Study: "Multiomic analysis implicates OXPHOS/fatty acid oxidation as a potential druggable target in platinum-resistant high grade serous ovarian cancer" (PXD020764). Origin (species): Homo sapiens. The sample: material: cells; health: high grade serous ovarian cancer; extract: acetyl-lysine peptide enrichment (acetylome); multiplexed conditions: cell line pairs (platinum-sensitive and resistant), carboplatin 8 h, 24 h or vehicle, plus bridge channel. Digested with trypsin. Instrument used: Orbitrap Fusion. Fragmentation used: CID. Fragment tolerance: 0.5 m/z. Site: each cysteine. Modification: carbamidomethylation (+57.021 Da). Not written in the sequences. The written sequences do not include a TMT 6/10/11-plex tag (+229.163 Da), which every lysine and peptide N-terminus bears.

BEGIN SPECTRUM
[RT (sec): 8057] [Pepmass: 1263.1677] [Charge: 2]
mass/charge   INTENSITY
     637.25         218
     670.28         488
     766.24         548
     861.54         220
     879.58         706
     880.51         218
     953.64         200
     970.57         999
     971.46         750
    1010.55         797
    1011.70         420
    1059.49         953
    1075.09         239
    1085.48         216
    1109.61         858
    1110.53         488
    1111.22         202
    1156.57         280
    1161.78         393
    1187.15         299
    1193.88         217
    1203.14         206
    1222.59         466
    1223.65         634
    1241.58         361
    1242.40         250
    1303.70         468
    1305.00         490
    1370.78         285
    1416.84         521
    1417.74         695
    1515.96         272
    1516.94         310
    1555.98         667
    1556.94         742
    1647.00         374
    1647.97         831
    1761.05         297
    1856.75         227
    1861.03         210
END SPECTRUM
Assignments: 670.28 y6 | 970.57 y9 +QAT | 1085.48 y10 +D | 1156.57 y11 +A | 1303.70 y12 +F | 1416.84 y13 +L | 1515.96 y14 +V | 1647.00 y15 +M | 1861.03 y17 +TI | 766.24 b6 | 879.58 b7 +I | 1010.55 b8 +M | 1109.61 b9 +V | 1222.59 b10 +L | 1555.98 b13 +FAD | 953.64 y9-NH3 | 1111.22 y21-H2O++ | 861.54 b7-H2O | 637.25 a5 | 880.51 b7 M+1 | 971.46 y9 M+1 | 1011.70 b8 M+1 | 1110.53 b9 M+1 | 1516.94 y14 M+1 | 1556.94 b13 M+1
Top hit: GAGSYTIMVLFADQATPTSPIR [0.90]
Modified residues: only the fixed ones | Error: +0.4 ppm | Explained intensity: 65% | Backbone bonds with an ion: 10 of 21 | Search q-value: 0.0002 | Order not fixed by the main ion series: G1-Y5, Q14-T16, P17-R22